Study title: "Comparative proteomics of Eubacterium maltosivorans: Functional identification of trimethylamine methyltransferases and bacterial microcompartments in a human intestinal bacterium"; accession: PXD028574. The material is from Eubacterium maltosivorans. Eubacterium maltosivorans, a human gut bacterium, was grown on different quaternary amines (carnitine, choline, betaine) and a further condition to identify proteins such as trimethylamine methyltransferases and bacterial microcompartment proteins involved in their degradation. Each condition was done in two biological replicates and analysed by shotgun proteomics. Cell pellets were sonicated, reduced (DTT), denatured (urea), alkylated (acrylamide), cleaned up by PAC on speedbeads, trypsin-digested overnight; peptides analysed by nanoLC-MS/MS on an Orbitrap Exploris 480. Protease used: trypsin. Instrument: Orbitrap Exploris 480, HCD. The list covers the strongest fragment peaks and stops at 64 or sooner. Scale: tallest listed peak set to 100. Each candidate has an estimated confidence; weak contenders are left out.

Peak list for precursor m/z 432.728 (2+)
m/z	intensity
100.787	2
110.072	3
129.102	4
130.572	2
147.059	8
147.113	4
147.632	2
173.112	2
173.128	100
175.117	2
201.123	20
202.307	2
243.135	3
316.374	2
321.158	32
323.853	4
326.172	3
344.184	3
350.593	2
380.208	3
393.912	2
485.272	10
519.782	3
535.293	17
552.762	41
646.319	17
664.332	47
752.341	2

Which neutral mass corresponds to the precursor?
Neutral mass: 863.441 Da; formula: (m/z − 1.00728) × 2.

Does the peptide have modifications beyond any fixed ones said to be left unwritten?
Yep: propionamide on C6.

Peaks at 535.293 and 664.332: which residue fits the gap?
Subtraction gives 129.039, which matches the residue mass of glutamate (E) (129.043).

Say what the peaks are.
y1: 147.113
y2: 321.158
y4: 535.293
y5: 664.332
b2: 201.123
y1-H2O: 129.102
y5-H2O: 646.319
y6-H2O 2+: 380.208
a2: 173.128
internal-LE: 243.135
internal-LET-H2O: 326.172
internal-LET: 344.184

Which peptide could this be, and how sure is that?
SLETLC[+71.0371]K
Assignment confidence: good, 90%
Next best: none in contention

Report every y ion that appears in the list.
y1, y2, y4 and y5.

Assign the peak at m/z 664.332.
Assignment for m/z 664.332: y5, i.e. the last 5 residues (ETLCK), charge 1+.